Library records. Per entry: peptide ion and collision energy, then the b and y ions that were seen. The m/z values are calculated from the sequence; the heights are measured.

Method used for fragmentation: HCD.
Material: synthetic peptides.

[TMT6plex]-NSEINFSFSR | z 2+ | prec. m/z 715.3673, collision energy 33
<peaks>
175.119, int 100 <y1>
262.151, int 17 <y2>
344.213, int 53 <b1>
431.245, int 27 <b2>
496.251, int 15 <y4>
560.288, int 91 <b3>
643.320, int 12 <y5>
673.372, int 58 <b4>
757.363, int 20 <y6>
787.415, int 74 <b5>
870.447, int 47 <y7>
934.483, int 44 <b6>
999.489, int 19 <y8>
1021.515, int 40 <b7>
1086.521, int 58 <y9>
1168.584, int 15 <b8>
1255.616, int 39 <b9>
</peaks>

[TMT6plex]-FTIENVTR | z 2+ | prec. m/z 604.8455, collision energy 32
<peaks>
175.119, int 100 <y1>
276.167, int 11 <y2>
375.235, int 6 <y3>
377.239, int 41 <b1>
478.286, int 25 <b2>
489.278, int 52 <y4>
591.370, int 24 <b3>
618.321, int 8 <y5>
720.413, int 39 <b4>
731.405, int 10 <y6>
832.452, int 29 <y7>
834.456, int 42 <b5>
933.524, int 23 <b6>
1034.572, int 18 <b7>
</peaks>

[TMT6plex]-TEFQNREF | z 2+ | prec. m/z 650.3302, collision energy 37
<peaks>
166.086, int 26 <y1>
295.129, int 2 <y2>
331.218, int 29 <b1>
451.230, int 14 <y3>
460.260, int 100 <b2>
503.269, int 53 <b6^2>
565.273, int 16 <y4>
567.791, int 29 <b7^2>
607.329, int 90 <b3>
693.331, int 25 <y5>
735.387, int 86 <b4>
840.400, int 64 <y6>
849.430, int 45 <b5>
969.442, int 39 <y7>
</peaks>

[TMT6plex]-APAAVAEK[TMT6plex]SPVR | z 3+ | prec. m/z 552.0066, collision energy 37
<peaks>
175.119, int 37 <y1>
301.207, int 53 <b1>
371.240, int 6 <y3>
398.260, int 1 <b2>
408.269, int 21 <y5^2>
458.272, int 6 <y4>
469.297, int 9 <b3>
472.790, int 3 <y6^2>
508.309, int 6 <y7^2>
540.334, int 31 <b4>
557.843, int 4 <y8^2>
593.361, int 7 <y9^2>
598.874, int 16 <b8^2>
628.880, int 8 <y10^2>
639.403, int 12 <b5>
642.390, int 23 <b9^2>
677.406, int 100 <y11^2>
690.916, int 2 <b10^2>
710.440, int 5 <b6>
740.450, int 19 <b11^2>
815.530, int 3 <y5>
839.482, int 5 <b7>
944.573, int 3 <y6>
1015.610, int 7 <y7>
1114.678, int 3 <y8>
1185.715, int 2 <y9>
1256.752, int 2 <y10>
1353.805, int 1 <y11>
</peaks>

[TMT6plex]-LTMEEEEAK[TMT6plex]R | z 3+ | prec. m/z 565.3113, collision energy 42
<peaks>
175.119, int 100 <y1>
266.692, int 5 <y2^2>
302.211, int 53 <y3^2>
343.254, int 60 <b1>
366.732, int 53 <y4^2>
431.253, int 55 <y5^2>
444.302, int 79 <b2>
495.775, int 35 <y6^2>
560.296, int 7 <y7^2>
575.342, int 52 <b3>
603.414, int 10 <y3>
625.816, int 20 <y8^2>
676.340, int 51 <y9^2>
704.385, int 71 <b4>
732.457, int 7 <y4>
760.408, int 27 <b9^2>
833.428, int 49 <b5>
861.499, int 10 <y5>
962.470, int 27 <b6>
990.542, int 7 <y6>
1091.513, int 10 <b7>
1119.584, int 10 <y7>
1162.550, int 4 <b8>
1250.625, int 8 <y8>
1351.672, int 5 <y9>
</peaks>

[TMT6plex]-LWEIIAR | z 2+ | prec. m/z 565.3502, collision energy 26
<peaks>
175.119, int 100 <y1>
246.156, int 8 <y2>
343.254, int 62 <b1>
359.240, int 7 <y3>
472.324, int 78 <y4>
529.334, int 15 <b2>
601.367, int 15 <y5>
658.376, int 87 <b3>
771.460, int 66 <b4>
787.446, int 76 <y6>
884.544, int 71 <b5>
955.581, int 75 <b6>
</peaks>

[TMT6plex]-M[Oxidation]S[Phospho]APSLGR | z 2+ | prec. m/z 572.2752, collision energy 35
<peaks>
175.119, int 54 <y1>
232.140, int 21 <y2>
345.224, int 9 <y3>
377.206, int 16 <b1>
432.257, int 6 <y4>
529.309, int 89 <y5>
544.204, int 8 <b2>
600.346, int 100 <y6>
615.241, int 3 <b3>
767.345, int 8 <y7>
799.326, int 4 <b5>
969.431, int 3 <b7>
</peaks>

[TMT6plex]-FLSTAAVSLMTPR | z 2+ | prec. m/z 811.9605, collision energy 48
<peaks>
175.119, int 41 <y1>
272.172, int 52 <y2>
373.219, int 9 <y3>
377.239, int 100 <b1>
402.226, int 4 <y7^2>
490.323, int 37 <b2>
504.260, int 8 <y4>
577.355, int 29 <b3>
617.344, int 6 <y5>
678.402, int 37 <b4>
704.376, int 4 <y6>
749.440, int 57 <b5>
803.444, int 3 <y7>
820.477, int 56 <b6>
874.482, int 4 <y8>
919.545, int 16 <b7>
945.519, int 4 <y9>
1006.577, int 9 <b8>
1046.566, int 2 <y10>
1133.598, int 5 <y11>
1246.682, int 4 <y12>
</peaks>

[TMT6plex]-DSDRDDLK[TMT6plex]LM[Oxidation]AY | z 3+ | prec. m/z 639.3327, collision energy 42
<peaks>
182.081, int 31 <y1>
253.118, int 9 <y2>
345.197, int 51 <b1>
352.182, int 9 <b4^2>
409.696, int 31 <b5^2>
432.229, int 11 <b2>
467.209, int 100 <b6^2>
523.751, int 11 <b7^2>
547.256, int 67 <b3>
685.371, int 10 <y9^2>
702.380, int 8 <b8^2>
703.357, int 5 <b4>
818.384, int 8 <b5>
933.411, int 18 <b6>
1046.495, int 20 <b7>
</peaks>

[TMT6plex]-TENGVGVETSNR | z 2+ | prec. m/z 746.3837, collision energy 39
<peaks>
175.119, int 88 <y1>
289.162, int 15 <y2>
331.218, int 55 <b1>
376.194, int 21 <y3>
460.260, int 53 <b2>
477.242, int 91 <y4>
574.303, int 36 <b3>
606.284, int 16 <y5>
631.325, int 62 <b4>
705.353, int 7 <y6>
730.393, int 66 <b5>
762.374, int 50 <y7>
787.415, int 100 <b6>
861.442, int 13 <y8>
886.483, int 52 <b7>
918.464, int 31 <y9>
1015.526, int 59 <b8>
1032.507, int 47 <y10>
1116.573, int 12 <b9>
1161.549, int 34 <y11>
1203.605, int 6 <b10>
1317.648, int 31 <b11>
</peaks>

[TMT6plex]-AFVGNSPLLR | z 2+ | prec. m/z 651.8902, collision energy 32
<peaks>
175.119, int 100 <y1>
288.203, int 8 <y2>
301.207, int 70 <b1>
448.276, int 63 <b2>
498.340, int 24 <y4>
547.344, int 40 <b3>
585.372, int 11 <y5>
604.366, int 16 <b4>
699.415, int 9 <y6>
718.409, int 37 <b5>
756.436, int 64 <y7>
805.441, int 83 <b6>
855.505, int 53 <y8>
902.493, int 3 <b7>
1002.573, int 84 <y9>
1015.577, int 60 <b8>
1128.661, int 31 <b9>
</peaks>

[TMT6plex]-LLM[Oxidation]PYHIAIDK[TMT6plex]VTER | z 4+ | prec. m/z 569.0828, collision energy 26
<peaks>
175.119, int 14 <y1>
343.254, int 3 <b1>
431.271, int 21 <y5^2>
456.338, int 11 <b2>
470.947, int 30 <y10^3>
488.785, int 6 <y6^2>
500.778, int 54 <b6^2>
545.327, int 17 <y7^2>
557.320, int 25 <b7^2>
557.652, int 12 <y12^3>
580.845, int 100 <y8^2>
590.684, int 4 <b11^3>
592.839, int 7 <b8^2>
603.374, int 39 <b3>
623.707, int 4 <b12^3>
637.388, int 82 <y9^2>
644.359, int 2 <y14^3>
649.381, int 2 <b9^2>
657.390, int 3 <b13^3>
700.404, int 10 <b14^3>
705.917, int 57 <y10^2>
835.975, int 8 <y12^2>
863.490, int 8 <b5>
</peaks>